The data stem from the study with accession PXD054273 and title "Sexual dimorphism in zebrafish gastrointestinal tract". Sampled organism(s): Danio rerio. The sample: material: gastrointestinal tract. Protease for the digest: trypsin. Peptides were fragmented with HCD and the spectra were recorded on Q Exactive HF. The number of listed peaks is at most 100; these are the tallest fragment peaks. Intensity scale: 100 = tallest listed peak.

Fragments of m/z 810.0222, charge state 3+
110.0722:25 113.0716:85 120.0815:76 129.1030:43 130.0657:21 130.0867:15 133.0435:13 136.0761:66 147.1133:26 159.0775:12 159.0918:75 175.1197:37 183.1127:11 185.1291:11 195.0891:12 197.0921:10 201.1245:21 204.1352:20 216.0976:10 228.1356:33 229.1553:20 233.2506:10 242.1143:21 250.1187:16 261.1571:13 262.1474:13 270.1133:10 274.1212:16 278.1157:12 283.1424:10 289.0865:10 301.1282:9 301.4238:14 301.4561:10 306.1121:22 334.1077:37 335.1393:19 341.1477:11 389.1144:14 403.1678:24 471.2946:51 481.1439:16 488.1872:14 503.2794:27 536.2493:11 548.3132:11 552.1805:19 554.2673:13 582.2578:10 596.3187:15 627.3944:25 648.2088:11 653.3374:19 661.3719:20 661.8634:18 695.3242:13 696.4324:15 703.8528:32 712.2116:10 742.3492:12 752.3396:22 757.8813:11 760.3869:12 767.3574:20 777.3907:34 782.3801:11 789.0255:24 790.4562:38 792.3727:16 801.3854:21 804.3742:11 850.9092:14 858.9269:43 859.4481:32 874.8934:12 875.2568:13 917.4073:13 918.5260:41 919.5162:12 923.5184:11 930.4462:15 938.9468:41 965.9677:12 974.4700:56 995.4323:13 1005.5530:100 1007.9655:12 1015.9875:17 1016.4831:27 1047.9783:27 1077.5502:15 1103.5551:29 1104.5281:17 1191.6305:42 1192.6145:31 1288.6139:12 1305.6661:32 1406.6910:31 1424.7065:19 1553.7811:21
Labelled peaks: y1 +K at 147.1133 | y2 +G at 204.1352 | y5 +PGI at 471.2946 | y6 +R at 627.3944 | y7 +Y at 790.4562 | y8 +Q at 918.5260 | y9 +S at 1005.5530 | y9++ at 503.2794 | y10 +W at 1191.6305 | y10++ at 596.3187 | y11 +N at 1305.6661 | y11++ at 653.3374 | y12++ +T at 703.8528 | y13 +F at 1553.7811 | y13++ at 777.3907 | y14++ +Y at 858.9269 | y15++ +C(cam) at 938.9468 | b5 at 552.1805 | b6 +C(cam) at 712.2116 | y1-H2O at 129.1030 | y1-NH3 at 130.0867 | y15-NH3++ at 930.4462 | b6-CH4SO at 648.2088 | TN internal at 216.0976 | GIG internal at 228.1356 | WS internal at 274.1212 | NW internal at 301.1282 | EM(ox)G internal at 334.1077 | immonium F at 120.0815 | immonium C(cam) at 133.0435 | immonium Y at 136.0761 | immonium W at 159.0918
Best match: SMEM(ox)GC(cam)YFTNWSQYRPGIGK
Confidence in the match: leaning, 75%
Alternative assignments: SM(ox)EMGC(cam)YFTNWSQYRPGIGK [doubtful, 25%]
Taxon: Danio rerio; Neutral mass: 2427.045 Da